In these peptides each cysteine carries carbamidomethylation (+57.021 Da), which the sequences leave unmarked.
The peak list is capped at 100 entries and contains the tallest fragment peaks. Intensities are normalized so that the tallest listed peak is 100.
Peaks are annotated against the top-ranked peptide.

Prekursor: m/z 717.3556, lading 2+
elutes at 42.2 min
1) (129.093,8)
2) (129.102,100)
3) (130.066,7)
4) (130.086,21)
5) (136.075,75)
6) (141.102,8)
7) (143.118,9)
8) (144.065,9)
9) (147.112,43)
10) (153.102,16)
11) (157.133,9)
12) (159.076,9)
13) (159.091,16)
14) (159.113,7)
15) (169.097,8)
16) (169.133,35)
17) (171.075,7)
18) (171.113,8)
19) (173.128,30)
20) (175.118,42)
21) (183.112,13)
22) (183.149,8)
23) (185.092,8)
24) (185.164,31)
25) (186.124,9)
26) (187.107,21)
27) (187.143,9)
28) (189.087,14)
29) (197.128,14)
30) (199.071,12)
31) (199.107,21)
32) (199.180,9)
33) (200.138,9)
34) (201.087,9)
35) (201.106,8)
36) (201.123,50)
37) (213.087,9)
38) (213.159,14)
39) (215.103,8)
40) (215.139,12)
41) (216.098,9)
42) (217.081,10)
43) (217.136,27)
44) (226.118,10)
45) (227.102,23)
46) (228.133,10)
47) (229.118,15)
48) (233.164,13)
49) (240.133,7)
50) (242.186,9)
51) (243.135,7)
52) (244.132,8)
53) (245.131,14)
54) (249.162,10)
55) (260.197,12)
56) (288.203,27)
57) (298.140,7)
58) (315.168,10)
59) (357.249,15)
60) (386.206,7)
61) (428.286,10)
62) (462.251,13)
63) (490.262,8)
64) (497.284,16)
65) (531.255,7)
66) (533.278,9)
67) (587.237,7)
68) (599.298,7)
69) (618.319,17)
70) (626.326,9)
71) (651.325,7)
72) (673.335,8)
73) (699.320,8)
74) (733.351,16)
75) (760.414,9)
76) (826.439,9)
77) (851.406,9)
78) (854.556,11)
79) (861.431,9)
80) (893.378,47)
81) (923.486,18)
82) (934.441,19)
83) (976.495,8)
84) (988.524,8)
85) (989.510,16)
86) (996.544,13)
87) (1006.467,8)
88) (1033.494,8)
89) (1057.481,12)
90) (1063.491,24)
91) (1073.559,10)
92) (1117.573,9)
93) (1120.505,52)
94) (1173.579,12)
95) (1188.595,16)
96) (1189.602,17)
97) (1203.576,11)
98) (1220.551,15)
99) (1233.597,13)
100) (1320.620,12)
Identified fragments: 175.118 (y1 +R) | 288.203 (y2 +I) | 490.262 (y4 +SD) | 618.319 (y5 +Q) | 733.351 (y6 +D) | 893.378 (y7 +C) | 1006.467 (y8 +I) | 1063.491 (y9 +G) | 1120.505 (y10 +G) | 1233.597 (y11 +L) | 1320.620 (y12 +S) | 201.123 (b2 +IS) | 386.206 (y3-NH3) | 183.112 (b2-H2O) | 173.128 (a2) | 228.133 (internal LGG) | 315.168 (internal SLGG)
ID: ISLGGICDQSDIR, 99%
Calculated monoisotopic mass: 1432.6980 Da
Error: -1.0 ppm
Bonds covered: 11 of 12

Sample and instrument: Protease used: trypsin. Measured on Orbitrap Fusion Lumos.